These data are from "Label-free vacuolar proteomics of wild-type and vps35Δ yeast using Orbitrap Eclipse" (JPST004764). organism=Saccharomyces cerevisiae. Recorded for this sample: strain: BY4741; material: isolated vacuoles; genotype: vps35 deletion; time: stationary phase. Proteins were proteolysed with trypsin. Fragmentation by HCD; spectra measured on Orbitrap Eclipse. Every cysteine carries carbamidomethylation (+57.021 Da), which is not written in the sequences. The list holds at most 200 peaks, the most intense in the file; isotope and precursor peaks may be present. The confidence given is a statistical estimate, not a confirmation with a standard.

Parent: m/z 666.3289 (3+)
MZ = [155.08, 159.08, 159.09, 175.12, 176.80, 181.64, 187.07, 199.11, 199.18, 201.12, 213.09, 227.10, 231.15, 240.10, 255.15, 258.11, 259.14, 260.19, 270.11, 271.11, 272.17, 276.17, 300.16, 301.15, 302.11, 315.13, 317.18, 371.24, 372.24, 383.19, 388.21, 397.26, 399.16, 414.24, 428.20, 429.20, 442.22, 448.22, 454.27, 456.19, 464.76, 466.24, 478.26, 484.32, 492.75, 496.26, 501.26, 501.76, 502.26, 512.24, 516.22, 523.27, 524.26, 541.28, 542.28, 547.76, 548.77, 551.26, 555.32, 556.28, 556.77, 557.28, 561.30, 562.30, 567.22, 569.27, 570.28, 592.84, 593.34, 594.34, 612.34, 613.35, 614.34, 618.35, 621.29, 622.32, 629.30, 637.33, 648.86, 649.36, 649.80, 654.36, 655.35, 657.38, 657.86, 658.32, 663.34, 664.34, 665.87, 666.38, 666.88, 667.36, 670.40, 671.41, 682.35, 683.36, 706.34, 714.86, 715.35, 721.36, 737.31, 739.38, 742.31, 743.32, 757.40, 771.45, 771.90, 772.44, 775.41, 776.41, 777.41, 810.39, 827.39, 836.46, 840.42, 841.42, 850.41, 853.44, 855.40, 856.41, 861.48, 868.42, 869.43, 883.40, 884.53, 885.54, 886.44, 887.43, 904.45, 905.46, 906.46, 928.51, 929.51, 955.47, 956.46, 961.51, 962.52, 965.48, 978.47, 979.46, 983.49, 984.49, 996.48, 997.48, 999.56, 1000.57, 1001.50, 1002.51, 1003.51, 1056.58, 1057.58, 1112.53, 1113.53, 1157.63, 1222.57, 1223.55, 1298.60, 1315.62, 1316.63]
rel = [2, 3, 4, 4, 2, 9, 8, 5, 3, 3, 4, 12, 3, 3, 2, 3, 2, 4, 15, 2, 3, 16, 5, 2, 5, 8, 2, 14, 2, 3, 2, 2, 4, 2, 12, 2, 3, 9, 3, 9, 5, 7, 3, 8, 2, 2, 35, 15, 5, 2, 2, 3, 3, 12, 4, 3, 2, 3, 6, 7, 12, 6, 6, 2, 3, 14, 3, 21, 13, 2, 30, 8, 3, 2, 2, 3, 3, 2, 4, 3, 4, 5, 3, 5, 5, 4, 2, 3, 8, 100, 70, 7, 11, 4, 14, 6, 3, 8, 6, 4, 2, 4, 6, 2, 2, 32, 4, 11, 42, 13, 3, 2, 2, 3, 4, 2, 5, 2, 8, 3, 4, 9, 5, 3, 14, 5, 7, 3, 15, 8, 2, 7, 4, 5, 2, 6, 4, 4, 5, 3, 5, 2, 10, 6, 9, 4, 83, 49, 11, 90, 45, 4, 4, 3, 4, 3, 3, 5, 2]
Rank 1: GPDWLLGEQPEYGTGHIK
Estimated probability: 98%
Mods: none
Formula: C91H133N23O28
Precursor error: -2.1 ppm
Cleavages seen: 15 of 17
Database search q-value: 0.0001
From protein: Vacuolar protein sorting-associated protein 62 (VPS62, P53285)
Location: 167-184
Species: Saccharomyces cerevisiae
Neutral mass: 1995.965 Da
Fragment matches:
260.19 y2
397.26 y3
454.27 y4
555.32 y5
612.34 y6
775.41 y7
388.21 y7²⁺
904.45 y8
1001.50 y9
501.26 y9²⁺
1315.62 y12
658.32 y12²⁺
714.86 y13²⁺
155.08 b2
270.11 b3
456.19 b4
569.27 b5
682.35 b6
739.38 b7
868.42 b8
996.48 b9
1222.57 b11
594.34 y6-H2O
757.40 y7-H2O
886.44 y8-H2O
887.43 y8-NH3
983.49 y9-H2O
1112.53 y10-NH3
556.28 y10-H2O²⁺
556.77 y10-NH3²⁺
621.29 y11-NH3²⁺
1298.60 y12-NH3
649.80 y12-NH3²⁺
706.34 y13-NH3²⁺
551.26 b5-H2O
664.34 b6-H2O
721.36 b7-H2O
850.41 b8-H2O
978.47 b9-H2O
541.28 a5
654.36 a6
840.42 a8
159.08 int(GT)
187.07 int(GE)
199.11 int(PE-CO)
213.09 int(PD)
227.10 int(PE)
240.10 int(EQ-H2O)
258.11 int(EQ)
302.11 int(DW)
315.13 int(GEQ)
399.16 int(PDW)
159.09 imm W
271.11 b3 M+1
501.76 y9²⁺ M+1
502.26 y9²⁺ M+2
542.28 a5 M+1
557.28 y10-NH3²⁺ M+1
613.35 y6 M+1
683.36 b6 M+1
715.35 y13²⁺ M+1
776.41 y7 M+1
777.41 y7 M+2
841.42 a8 M+1
869.43 b8 M+1
905.46 y8 M+1
906.46 y8 M+2
984.49 y9-H2O M+1
997.48 b9 M+1
1002.51 y9 M+1
1003.51 y9 M+2
1113.53 y10-NH3 M+1